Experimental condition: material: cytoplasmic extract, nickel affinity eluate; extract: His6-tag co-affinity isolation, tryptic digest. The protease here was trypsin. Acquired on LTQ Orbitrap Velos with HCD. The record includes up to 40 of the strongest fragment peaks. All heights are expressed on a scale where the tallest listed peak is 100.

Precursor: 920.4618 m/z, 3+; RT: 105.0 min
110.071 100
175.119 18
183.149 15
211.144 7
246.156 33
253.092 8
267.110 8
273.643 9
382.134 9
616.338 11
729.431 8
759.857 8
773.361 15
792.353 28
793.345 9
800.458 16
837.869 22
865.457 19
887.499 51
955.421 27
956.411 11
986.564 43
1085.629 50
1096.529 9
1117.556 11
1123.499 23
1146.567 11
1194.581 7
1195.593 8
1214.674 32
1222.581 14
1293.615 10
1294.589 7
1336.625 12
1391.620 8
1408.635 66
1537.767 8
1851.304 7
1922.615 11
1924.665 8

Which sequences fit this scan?
EYVREDYPAVADHEVVSALVAAAER [99%]

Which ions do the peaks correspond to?
175.119 y1 | 616.338 y6 | 729.431 y7 | 800.458 y8 | 887.499 y9 | 986.564 y10 | 1085.629 y11 | 1214.674 y12 | 1537.767 y15 | 792.353 b6 | 955.421 b7 | 1123.499 b9 | 1222.581 b10 | 1293.615 b11 | 1408.635 b12 | 773.361 b13 2+ | 837.869 b14 2+ | 1391.620 b12-NH3 | 1194.581 a10 | 253.092 internal DH | 267.110 internal HE | 382.134 internal DHE | 110.071 immonium H | 1195.593 a10 isotope

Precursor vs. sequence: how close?
The theoretical m/z is 920.4594, which gives an error of +2.7 ppm.

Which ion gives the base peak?
The m/z 110.071 peak is immonium H, meaning the immonium ion of histidine.

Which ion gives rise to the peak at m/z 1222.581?
Identity of m/z 1222.581: b10 - the first 10 residues (EYVREDYPAV), charge 1+.

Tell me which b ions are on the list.
b6, b7, b9, b10, b11, b12, b13 and b14.